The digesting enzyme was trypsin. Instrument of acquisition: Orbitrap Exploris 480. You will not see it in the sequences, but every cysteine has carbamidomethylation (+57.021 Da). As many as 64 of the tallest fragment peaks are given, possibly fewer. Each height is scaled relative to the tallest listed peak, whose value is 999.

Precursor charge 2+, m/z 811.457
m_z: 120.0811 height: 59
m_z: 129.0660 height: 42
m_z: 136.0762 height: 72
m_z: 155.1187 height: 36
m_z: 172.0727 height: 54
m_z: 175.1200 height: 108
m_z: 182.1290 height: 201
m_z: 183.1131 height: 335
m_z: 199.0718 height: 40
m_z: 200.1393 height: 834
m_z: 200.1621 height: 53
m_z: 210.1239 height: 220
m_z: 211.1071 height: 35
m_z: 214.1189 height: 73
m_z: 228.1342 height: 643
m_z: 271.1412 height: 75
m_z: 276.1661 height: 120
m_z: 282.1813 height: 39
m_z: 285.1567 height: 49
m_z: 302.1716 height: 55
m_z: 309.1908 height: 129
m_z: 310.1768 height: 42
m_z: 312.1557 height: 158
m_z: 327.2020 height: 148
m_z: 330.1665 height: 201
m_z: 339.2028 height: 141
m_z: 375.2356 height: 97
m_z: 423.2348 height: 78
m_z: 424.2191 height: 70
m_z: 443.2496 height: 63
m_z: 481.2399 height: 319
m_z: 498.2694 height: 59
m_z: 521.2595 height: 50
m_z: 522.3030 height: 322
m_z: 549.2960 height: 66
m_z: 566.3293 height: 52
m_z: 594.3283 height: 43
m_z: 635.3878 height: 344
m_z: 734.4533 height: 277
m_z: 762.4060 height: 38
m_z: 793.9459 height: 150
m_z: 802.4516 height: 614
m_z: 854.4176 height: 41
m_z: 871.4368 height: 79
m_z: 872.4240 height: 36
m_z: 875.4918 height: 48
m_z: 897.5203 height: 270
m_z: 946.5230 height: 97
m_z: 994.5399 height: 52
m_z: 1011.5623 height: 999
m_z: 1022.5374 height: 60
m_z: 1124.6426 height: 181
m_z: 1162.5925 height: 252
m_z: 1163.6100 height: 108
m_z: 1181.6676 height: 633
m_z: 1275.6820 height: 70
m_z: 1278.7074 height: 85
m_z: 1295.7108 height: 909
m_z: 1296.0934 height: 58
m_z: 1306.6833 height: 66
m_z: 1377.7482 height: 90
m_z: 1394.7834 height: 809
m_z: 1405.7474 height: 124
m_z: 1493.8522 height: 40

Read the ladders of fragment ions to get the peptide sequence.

Precursor m/z 811.457, charge 2+, neutral mass 1620.899 Da.

y series | from C-terminus | start H2O + H+ (19.018):
y1 175.1200: +156.1022 = R
y2 276.1661: +101.0461 = T
y3 375.2356: +99.0695 = V
y4 522.3030: +147.0674 = F
y5 635.3878: +113.0848 = L/I
y6 734.4533: +99.0655 = V
y7 897.5203: +163.0670 = Y
y8 1011.5623: +114.0420 = N
y9 1124.6426: +113.0803 = L/I
y10 1181.6676: +57.0250 = G
y11 1295.7108: +114.0432 = N
y12 1394.7834: +99.0726 = V
y13 1493.8522: +99.0688 = V
Final y -> MH+: 128.05 = Q

b series read N-terminus first; origin at a proton (1.007):
b2 228.1342: +227.1269 = a gap that could be A + R, or L/I + N, or Q + V
b3 327.2020: +99.0678 = V
b5 498.2694: +171.0674 = a gap that could be G + N

QVVNGINYVIFVTR matches; calculated mass 1620.899 Da. Note that the steps do not separate L from I.

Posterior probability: 99%
Ions assigned: 175.12 [y1+], 276.17 [y2+], 375.24 [y3+], 522.30 [y4+], 635.39 [y5+], 734.45 [y6+], 897.52 [y7+], 1011.56 [y8+], 1124.64 [y9+], 1181.67 [y10+], 1295.71 [y11+], 1394.78 [y12+], 1493.85 [y13+], 228.13 [b2+], 327.20 [b3+], 498.27 [b5+], 994.54 [y8-NH3+], 1377.75 [y12-NH3+], 210.12 [b2-H2O+], 211.11 [b2-NH3+], 309.19 [b3-H2O+], 310.18 [b3-NH3+], 423.23 [b4-H2O+], 424.22 [b4-NH3+], 481.24 [b5-NH3+], 594.33 [b6-NH3+], 871.44 [b8-NH3+], 200.14 [a2+], 802.45 [precursor-H2O++], 172.07 [NG internal], 214.12 [VN internal], 271.14 [VNG internal], 285.16 [NGI internal], 120.08 [F immonium], 136.08 [Y immonium]